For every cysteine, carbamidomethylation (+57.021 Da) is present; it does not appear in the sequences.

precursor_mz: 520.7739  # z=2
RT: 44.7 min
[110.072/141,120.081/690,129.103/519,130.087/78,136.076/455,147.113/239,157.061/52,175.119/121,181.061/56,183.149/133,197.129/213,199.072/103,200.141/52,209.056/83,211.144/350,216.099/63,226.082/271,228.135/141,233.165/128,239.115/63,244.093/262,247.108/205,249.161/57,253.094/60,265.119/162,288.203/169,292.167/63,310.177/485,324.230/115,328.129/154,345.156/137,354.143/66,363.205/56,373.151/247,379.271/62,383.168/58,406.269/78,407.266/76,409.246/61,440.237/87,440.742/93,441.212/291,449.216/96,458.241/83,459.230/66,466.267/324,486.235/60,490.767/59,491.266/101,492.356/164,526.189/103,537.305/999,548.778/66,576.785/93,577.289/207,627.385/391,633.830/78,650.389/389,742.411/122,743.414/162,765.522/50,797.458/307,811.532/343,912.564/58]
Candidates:
  ENFIAGVYK (0.99)
Modified residues: none | Chemical formula: C49H73N11O14 | Theoretical neutral mass: 1039.5338 Da | Bond coverage: 7 of 8 | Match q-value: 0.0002 | Measured neutral mass: 1039.533 Da | Residues whose order the peaks leave open: E1-N2
Identified fragments: 120.081 (Imm-F), 129.103 (y1-H2O), 130.087 (y1-NH3), 136.076 (Imm-Y), 147.113 (y1), 216.099 (a2), 226.082 (b2-H2O), 228.135 (internal-AGV), 244.093 (b2), 292.167 (y2-H2O), 310.177 (y2), 373.151 (b3-H2O), 409.246 (y3), 466.267 (y4), 486.235 (b4-H2O), 537.305 (y5), 650.389 (y6), 797.458 (y7)

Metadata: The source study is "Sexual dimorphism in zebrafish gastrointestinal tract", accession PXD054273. Organism(s): Danio rerio. The sample: material: gastrointestinal tract. Proteins were digested with trypsin. The fragmentation method was HCD, and the measurements were made on Q Exactive HF.